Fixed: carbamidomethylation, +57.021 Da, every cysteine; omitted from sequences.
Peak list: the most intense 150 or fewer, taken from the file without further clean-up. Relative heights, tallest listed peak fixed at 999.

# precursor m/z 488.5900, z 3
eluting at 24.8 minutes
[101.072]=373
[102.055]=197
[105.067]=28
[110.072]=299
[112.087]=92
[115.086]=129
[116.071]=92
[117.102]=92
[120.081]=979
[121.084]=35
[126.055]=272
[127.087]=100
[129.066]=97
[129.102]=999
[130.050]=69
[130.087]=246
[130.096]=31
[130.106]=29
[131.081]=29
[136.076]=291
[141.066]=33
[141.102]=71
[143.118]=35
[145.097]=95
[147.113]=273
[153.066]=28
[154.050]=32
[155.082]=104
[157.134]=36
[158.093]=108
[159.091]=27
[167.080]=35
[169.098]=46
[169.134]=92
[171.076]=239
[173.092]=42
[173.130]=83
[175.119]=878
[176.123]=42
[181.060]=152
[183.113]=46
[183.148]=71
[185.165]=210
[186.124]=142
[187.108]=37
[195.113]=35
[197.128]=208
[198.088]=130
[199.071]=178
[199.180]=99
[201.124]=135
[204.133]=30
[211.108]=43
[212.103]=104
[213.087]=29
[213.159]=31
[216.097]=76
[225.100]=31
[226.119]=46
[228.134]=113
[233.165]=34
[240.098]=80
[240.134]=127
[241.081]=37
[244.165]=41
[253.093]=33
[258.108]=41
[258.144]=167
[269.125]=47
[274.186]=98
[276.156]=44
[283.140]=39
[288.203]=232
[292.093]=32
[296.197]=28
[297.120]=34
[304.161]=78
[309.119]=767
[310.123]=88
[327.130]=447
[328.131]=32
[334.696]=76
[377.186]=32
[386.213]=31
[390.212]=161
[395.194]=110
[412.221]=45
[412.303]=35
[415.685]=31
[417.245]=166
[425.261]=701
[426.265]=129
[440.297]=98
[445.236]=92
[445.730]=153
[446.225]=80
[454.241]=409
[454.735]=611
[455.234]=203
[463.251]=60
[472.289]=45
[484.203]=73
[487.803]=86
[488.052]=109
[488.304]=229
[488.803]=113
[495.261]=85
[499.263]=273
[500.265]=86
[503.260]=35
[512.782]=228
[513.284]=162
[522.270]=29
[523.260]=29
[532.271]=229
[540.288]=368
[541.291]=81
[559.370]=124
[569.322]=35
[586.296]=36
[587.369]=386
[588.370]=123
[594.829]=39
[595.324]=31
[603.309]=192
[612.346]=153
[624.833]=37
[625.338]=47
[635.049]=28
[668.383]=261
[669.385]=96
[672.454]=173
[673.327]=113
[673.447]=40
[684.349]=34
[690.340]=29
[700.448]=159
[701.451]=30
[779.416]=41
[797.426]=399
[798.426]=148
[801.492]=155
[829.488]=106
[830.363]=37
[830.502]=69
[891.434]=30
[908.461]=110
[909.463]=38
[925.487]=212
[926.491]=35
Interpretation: (pyro)-QSQLVQEKDHLR
Confidence: very strong
Mods: cyclisation to pyroglutamate on the N-terminus; Chemical formula: C62H102N20O21; Error: -3.2 ppm; Protein's organism: Homo sapiens
Peak annotations: imm Q = 101.072, imm E = 102.055, imm H = 110.072, imm R-NH3 = 112.087, y1-NH3+ = 158.093, a2+ = 171.076, y1+ = 175.119, y1+ 13C = 176.123, b2-H2O+ = 181.060, b2+ = 199.071, y2+ = 288.203, b3-H2O+ = 309.119, b3-H2O+ 13C = 310.123, b3+ = 327.130, b3+ 13C = 328.131, y5++ = 334.696, y6-H2O++ = 390.212, y3+ = 425.261, y3+ 13C = 426.265, y7-H2O++ = 454.241, y7-NH3++ = 454.735, y7-NH3++ 13C = 455.234, y8++ = 512.782, y8++ 13C = 513.284, y4-NH3+ = 523.260, y4+ = 540.288, y4+ 13C = 541.291, y9++ = 569.322, y10-NH3++ = 624.833, y10-NH3++ 13C = 625.338, y5+ = 668.383, y5+ 13C = 669.385, y6-H2O+ = 779.416, y6+ = 797.426, y6+ 13C = 798.426, y7-NH3+ = 908.461, y7-NH3+ 13C = 909.463, y7+ = 925.487, y7+ 13C = 926.491

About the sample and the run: In terms of species, the sample is from Homo sapiens. Proteome profiling of primary human endothelial cells and fibroblasts stimulated with interleukin 1-beta, fractionated into secreted, cytoplasmic and nuclear proteins, to define cell type-specific inflammatory signatures. This dataset holds only the nuclear protein fraction of untreated (control) human umbilical vein endothelial cells. Recorded for this sample: strain: primary human umbilical vein endothelial cells (HUVEC); material: cells; extract: nuclear protein fraction; treatment: untreated control; method: Q Exactive, data-dependent label-free. The digesting enzyme was trypsin. Spectra were acquired by HCD fragmentation.